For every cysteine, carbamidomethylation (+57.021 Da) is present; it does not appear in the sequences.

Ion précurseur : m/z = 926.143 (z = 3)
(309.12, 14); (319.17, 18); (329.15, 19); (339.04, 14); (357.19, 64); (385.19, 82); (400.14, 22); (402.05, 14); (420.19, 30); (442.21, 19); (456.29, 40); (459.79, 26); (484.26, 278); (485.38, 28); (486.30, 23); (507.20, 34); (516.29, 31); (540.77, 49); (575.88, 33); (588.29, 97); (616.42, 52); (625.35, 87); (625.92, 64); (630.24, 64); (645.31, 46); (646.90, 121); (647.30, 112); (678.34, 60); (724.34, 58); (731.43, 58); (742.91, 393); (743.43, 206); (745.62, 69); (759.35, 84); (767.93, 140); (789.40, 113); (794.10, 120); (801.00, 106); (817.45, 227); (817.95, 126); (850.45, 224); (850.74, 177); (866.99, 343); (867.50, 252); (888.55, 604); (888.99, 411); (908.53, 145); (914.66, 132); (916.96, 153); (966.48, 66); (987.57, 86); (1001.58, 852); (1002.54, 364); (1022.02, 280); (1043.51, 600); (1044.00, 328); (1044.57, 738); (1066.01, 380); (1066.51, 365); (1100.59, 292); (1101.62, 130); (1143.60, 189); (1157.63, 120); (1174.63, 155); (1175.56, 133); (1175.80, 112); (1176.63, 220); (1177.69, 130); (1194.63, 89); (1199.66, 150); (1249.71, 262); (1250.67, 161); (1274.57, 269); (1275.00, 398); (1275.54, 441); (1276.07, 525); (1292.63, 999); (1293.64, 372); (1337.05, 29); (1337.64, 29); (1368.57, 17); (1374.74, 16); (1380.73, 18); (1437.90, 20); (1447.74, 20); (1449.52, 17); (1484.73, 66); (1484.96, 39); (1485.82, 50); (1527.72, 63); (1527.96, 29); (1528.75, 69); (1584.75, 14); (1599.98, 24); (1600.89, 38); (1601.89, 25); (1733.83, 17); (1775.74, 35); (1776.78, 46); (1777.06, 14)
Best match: unidentified

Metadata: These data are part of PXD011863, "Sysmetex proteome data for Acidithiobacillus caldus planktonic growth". Source species: Acidithiobacillus caldus. Sample conditions: material: planktonic cells. Proteolysis was carried out with trypsin. Tandem mass spectra were obtained on LTQ Orbitrap Elite. Low-resolution MS/MS; allow 0.5 m/z on fragment masses.